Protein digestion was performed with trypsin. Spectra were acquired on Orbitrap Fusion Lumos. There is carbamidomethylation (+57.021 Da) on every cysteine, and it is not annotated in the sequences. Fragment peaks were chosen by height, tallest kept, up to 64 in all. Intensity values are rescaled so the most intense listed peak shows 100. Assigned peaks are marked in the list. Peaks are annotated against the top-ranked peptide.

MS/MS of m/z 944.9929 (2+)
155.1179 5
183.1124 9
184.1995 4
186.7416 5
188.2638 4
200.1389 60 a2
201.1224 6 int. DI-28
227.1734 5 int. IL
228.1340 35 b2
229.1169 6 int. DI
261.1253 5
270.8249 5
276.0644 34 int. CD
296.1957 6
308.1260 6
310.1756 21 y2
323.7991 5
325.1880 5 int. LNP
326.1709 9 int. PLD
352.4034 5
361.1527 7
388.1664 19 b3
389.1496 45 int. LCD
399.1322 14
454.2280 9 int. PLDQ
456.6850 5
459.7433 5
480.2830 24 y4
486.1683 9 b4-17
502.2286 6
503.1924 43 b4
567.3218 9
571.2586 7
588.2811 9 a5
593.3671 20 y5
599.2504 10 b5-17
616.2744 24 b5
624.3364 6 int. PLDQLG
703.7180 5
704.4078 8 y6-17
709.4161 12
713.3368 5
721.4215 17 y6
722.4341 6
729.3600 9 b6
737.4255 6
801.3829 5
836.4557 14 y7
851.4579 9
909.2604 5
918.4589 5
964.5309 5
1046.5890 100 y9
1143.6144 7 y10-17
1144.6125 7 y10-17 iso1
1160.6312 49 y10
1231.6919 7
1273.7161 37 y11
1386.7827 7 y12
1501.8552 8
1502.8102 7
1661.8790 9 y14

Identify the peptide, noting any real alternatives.
1) NLCDILNPLDQLGIYK (confidence 0.99)

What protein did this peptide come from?
Peroxisomal membrane protein 11A (PEX11A, O75192), residues 201 to 216.

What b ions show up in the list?
b2, b3, b4, b5 and b6.

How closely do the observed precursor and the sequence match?
Calculated m/z 944.9955 implies an error of -2.7 ppm.

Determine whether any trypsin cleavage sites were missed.
Count: 0.